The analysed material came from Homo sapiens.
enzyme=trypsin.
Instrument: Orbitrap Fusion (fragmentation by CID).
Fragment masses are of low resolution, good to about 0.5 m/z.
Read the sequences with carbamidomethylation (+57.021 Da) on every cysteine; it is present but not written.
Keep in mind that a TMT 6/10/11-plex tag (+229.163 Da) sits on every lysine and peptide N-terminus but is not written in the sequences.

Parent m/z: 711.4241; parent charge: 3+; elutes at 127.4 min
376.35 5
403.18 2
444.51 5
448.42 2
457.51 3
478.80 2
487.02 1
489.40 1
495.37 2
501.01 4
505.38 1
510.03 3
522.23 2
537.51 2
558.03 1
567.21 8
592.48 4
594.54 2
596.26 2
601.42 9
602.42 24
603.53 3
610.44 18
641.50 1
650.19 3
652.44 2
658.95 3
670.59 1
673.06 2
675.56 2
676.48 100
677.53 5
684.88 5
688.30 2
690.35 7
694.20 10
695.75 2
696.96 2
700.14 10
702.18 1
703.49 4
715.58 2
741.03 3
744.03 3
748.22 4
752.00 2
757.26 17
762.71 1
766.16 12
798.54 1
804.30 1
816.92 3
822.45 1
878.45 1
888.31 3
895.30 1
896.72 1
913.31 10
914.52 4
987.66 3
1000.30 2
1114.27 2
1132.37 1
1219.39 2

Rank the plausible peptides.
GLHGPLTLNSPLTPEK
Chance of being right: 99%

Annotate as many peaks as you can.
376.35	y1+
457.51	y6++
510.03	b8++
537.51	b3+
567.21	b9++
601.42	b10-H2O++
602.42	y3+
603.53	y3+ isotope
610.44	b10++
658.95	b11++
703.49	y4+
757.26	b13-H2O++
766.16	b13++
913.31	y6+

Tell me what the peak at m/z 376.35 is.
The peak at m/z 376.35 comes from y1+, that is, the last residue (K), charge 1+.

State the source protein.
Aldehyde oxidase (AOX1, Q06278), residues 1295 to 1310.